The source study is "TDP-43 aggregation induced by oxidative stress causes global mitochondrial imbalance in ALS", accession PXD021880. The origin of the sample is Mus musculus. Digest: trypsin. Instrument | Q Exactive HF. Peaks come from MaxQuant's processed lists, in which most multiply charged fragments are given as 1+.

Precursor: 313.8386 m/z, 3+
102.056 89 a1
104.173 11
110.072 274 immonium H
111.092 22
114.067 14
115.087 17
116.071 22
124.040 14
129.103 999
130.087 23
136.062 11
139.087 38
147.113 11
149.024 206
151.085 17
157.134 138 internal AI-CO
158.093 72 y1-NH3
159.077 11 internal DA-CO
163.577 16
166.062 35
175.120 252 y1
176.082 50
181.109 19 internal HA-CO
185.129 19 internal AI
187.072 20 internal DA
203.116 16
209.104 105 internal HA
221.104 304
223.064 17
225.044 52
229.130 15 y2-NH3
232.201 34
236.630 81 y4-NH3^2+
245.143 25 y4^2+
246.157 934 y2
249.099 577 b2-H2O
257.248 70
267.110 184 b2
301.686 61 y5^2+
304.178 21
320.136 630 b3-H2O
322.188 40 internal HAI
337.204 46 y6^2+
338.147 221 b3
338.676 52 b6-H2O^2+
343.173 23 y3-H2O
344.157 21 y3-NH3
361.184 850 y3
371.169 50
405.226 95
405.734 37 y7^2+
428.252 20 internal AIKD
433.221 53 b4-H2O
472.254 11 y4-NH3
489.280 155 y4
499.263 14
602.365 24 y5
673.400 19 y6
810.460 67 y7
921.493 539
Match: EHAIKDAR, probability 50%; or EHALKDAR, probability 50%
Measured neutral mass: 938.494 Da